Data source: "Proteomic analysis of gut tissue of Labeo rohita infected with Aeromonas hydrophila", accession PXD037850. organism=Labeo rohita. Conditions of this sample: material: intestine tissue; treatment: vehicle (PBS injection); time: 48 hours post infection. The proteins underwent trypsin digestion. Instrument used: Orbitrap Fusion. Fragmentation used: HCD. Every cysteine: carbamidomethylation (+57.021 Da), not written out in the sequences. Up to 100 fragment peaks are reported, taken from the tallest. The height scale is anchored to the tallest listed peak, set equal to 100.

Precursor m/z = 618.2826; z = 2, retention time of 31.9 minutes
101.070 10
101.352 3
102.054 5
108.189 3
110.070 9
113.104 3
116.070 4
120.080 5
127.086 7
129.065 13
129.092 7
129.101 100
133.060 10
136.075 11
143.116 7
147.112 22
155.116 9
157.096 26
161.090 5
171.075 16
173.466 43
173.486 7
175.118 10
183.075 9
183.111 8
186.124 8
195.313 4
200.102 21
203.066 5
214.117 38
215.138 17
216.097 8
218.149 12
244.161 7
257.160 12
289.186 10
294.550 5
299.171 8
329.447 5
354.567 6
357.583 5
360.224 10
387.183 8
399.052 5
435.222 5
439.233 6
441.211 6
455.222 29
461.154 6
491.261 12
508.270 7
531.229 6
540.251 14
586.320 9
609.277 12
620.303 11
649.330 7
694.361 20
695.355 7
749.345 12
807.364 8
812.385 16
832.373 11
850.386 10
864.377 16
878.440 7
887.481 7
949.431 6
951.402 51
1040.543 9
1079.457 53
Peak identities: int GA-CO at 101.070, imm E at 102.054, int GA at 129.065, a2 at 129.101, y1 at 147.112, b2 at 157.096, a3 at 186.124, int SD at 203.066, b3 at 214.117, int GAS at 216.097, y2 at 218.149, y3 at 289.186, y4 at 360.224, y5 at 491.261, y11-H2O++ at 531.229, prec-H2O++ at 609.277, y6 at 620.303, y7 at 749.345, y8 at 864.377, y9 at 951.402, y11 at 1079.457
Top hit: GVGASDEEMAAAK
Assignment confidence: 99%
Modified residues: none
Elemental formula: C49H82N14O21S
Monoisotopic mass: 1234.5500 Da
Precursor mass error: +0.6 ppm
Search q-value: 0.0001
Residues the ladder does not order: G1-V2